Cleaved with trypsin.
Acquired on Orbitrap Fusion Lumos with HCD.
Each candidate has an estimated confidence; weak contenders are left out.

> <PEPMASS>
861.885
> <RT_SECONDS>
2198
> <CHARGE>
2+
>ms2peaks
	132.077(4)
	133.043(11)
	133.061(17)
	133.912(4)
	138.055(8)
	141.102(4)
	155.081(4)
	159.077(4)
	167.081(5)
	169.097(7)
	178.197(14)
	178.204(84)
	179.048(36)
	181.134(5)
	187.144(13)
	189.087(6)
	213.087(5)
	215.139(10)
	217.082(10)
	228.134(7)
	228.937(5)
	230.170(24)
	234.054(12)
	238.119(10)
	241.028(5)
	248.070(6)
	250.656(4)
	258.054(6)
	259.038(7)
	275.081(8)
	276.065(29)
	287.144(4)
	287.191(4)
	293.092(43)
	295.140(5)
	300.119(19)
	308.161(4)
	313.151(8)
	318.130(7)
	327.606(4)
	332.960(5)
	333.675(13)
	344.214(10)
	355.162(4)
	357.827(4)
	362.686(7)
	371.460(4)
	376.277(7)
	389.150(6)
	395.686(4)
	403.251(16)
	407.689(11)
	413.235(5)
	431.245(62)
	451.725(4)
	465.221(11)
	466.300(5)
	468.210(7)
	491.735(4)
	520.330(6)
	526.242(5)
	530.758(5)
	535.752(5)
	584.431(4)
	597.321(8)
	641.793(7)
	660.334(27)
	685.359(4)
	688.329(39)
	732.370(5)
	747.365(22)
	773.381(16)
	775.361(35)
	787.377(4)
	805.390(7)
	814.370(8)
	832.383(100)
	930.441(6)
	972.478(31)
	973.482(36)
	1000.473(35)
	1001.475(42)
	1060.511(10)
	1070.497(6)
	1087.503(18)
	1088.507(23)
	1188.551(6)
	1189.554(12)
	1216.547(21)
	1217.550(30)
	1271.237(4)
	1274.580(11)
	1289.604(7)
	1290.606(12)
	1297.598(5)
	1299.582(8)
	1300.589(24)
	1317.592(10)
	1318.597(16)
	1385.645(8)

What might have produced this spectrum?
(+229.16)-GGSPC(+57.02)SGPASETLNC(+57.02)
Confidence in the match: secure

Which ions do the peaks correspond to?
133.043 (Imm-C(cam)), 179.048 (y1), 230.170 (cleaved tag), 275.081 (y2-H2O), 276.065 (y2-NH3), 287.191 (b1), 293.092 (y2), 300.119 (internal SET-H2O), 313.151 (internal SGPA), 318.130 (internal SET), 344.214 (b2), 389.150 (y3-NH3), 403.251 (a3), 413.235 (b3-H2O), 431.245 (b3), 660.334 (a5), 688.329 (b5), 747.365 (a6), 775.361 (b6), 814.370 (b7-H2O), 832.383 (b7), 972.478 (a9), 973.482 (a9 iso1), 1000.473 (b9), 1001.475 (b9 iso1), 1087.503 (b10), 1088.507 (b10 iso1), 1188.551 (a11), 1216.547 (b11), 1217.550 (b11 iso1), 1289.604 (a12), 1299.582 (b12-H2O), 1317.592 (b12), 1318.597 (b12 iso1)

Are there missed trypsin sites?
It has none.